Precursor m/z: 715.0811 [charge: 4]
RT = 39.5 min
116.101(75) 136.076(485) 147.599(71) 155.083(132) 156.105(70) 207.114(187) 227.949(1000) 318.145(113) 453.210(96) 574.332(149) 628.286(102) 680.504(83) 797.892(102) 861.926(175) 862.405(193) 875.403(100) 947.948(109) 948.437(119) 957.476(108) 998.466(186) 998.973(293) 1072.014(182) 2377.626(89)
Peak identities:
574.33,y5
957.48,y8 +GYY
797.89,y13 2+
861.93,y15 2+ +GA
947.95,y17 2+ +GD
998.47,y18 2+ +T
1072.01,y19 2+ +F
207.11,a2
318.15,internal YPG
136.08,immonium Y
998.97,y18 2+ iso1
Leading candidate: AYPGYYFTGDGAHRTQDGYYQITGR (high)
Mods: none; Precursor mass error: +2.1 ppm; Explained intensity: 50%; From protein: Acetyl-coenzyme A synthetase (Acss1, G5BJV6); Organism: Heterocephalus glaber

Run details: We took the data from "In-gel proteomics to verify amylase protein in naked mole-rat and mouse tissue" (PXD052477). The study's record names Mus musculus and Heterocephalus glaber. Experimental condition: extract: in-gel tryptic digest. Digestion of the proteins employed trypsin. Measured on Orbitrap Exploris 480 (HCD).